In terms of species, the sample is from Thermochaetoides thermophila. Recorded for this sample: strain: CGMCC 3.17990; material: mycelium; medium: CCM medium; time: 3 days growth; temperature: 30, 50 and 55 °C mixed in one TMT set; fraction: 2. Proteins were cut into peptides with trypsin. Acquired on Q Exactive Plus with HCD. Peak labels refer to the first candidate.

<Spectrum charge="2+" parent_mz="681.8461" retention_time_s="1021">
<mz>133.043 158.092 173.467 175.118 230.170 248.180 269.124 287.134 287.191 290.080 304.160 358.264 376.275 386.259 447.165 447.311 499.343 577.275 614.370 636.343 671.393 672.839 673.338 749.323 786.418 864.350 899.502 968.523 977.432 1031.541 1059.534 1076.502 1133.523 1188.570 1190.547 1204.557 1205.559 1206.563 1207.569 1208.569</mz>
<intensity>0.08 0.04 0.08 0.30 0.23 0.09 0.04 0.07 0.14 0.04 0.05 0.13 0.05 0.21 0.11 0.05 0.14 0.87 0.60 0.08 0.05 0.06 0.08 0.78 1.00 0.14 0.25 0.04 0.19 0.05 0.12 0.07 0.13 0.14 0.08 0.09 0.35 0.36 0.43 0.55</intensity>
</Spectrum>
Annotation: 133.043 immonium C(cam) | 158.092 y1-NH3 | 175.118 y1 | 230.170 tag ion | 287.134 y2-NH3 | 287.191 b1 | 290.080 int C[+57.0215]E | 304.160 y2 | 358.264 a2 | 386.259 b2 | 447.165 y3-NH3 | 499.343 b3 | 577.275 y4 | 614.370 b4 | 671.393 b5 | 672.839 prec-H2O++ | 673.338 prec-NH3++ | 749.323 y6 | 786.418 b6 | 864.350 y7 | 899.502 b7 | 977.432 y8 | 1031.541 a8 | 1059.534 b8 | 1076.502 y9 | 1188.570 b9
Matches:
* [+229.1629]-GVIDGDLC[+57.0215]ER	99%
Calculated mass: 1361.6812 Da
Intensity explained: 71%
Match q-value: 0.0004
Observed mass: 1361.678 Da